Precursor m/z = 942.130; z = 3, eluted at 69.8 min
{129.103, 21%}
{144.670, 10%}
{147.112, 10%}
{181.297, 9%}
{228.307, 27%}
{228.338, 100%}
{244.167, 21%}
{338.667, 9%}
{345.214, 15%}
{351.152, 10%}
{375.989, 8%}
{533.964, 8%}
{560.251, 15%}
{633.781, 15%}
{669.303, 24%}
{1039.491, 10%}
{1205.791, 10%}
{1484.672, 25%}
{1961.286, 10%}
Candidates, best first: {"SNGNTSGHIHNFAFVNGNATDIAQIPK": "tentative, 60%"}
Matched peaks:
ion	m/z
y1-H2O+	129.103
y1+	147.112
y2+	244.167
b11++	560.251
b12++	633.781
b13++	669.303
b14+	1484.672

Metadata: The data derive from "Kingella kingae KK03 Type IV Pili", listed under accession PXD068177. The sample comes from Kingella kingae PYKK081. Experimental condition: strain: KK03; genotype: wild type; material: purified type IV pili; medium: chocolate agar. The proteins were cleaved with trypsin. The measurements were made on Orbitrap Exploris 480.